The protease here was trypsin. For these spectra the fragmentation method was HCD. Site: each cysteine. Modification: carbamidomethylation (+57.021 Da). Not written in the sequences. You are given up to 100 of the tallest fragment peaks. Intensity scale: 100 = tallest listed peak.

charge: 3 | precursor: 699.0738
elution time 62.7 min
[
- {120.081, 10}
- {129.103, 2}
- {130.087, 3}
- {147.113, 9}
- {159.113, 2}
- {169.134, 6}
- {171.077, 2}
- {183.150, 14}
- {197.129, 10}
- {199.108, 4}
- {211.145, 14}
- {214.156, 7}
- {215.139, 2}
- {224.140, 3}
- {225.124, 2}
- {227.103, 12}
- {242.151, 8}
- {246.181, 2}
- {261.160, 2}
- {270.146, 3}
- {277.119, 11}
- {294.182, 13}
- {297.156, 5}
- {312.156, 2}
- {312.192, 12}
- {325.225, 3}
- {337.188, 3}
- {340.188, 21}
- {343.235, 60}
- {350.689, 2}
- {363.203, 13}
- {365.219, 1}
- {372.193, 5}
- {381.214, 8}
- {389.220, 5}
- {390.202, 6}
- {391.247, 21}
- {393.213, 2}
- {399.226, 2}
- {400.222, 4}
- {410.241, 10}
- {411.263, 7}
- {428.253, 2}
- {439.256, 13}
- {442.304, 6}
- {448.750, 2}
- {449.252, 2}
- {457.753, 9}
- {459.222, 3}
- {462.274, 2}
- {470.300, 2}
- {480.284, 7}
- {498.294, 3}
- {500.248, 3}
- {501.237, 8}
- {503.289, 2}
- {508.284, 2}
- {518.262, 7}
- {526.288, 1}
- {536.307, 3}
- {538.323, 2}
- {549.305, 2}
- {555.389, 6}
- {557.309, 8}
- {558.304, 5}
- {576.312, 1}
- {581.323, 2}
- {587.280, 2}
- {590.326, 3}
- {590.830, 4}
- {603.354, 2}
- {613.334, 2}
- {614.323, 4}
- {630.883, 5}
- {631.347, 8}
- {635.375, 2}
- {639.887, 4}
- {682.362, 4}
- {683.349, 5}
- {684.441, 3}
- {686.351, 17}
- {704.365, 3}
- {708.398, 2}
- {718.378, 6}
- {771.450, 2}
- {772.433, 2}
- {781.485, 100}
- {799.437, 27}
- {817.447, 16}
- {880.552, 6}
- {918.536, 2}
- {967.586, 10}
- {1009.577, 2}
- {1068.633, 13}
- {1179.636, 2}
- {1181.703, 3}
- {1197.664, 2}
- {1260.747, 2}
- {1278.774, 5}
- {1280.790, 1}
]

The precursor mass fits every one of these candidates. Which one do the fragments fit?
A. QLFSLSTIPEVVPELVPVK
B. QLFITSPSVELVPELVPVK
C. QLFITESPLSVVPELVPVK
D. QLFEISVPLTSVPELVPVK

The answer is D, QLFEISVPLTSVPELVPVK.

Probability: 99%
Assigned peaks: 120.081: immonium F, 129.103: y1-18, 130.087: y1-17, 147.113: y1, 169.134: int(VP-28), 183.150: int(PL-28), 197.129: int(VP), 199.108: int(PE-28), 211.145: int(PL), 214.156: a2, 215.139: int(LT), 224.140: b2-18, 225.124: b2-17, 227.103: int(PE), 242.151: b2, 246.181: y2, 261.160: int(LF), 277.119: int(FE), 294.182: int(PLT-18), 312.192: int(PLT), 325.225: y3-18, 340.188: int(PEL), 343.235: y3, 372.193: b3-17, 389.220: b3, 390.202: int(LFE), 391.247: y7^2, 399.226: int(PLTS), 411.263: int(VPLT), 439.256: int(VPEL), 442.304: y4, 498.294: int(PLTSV), 500.248: b4-18, 501.237: b4-17, 503.289: int(LFEI), 518.262: b4, 536.307: int(PELVP), 555.389: y5, 603.354: a5, 613.334: b5-18, 614.323: b5-17, 630.883: y12-18^2, 631.347: b5, 635.375: int(PELVPV), 639.887: y12^2, 718.378: b6, 781.485: y7, 799.437: b7-18, 817.447: b7, 880.552: y8, 918.536: y17-18^2, 967.586: y9, 1009.577: b9-18, 1068.633: y10, 1197.664: b11-18, 1278.774: y12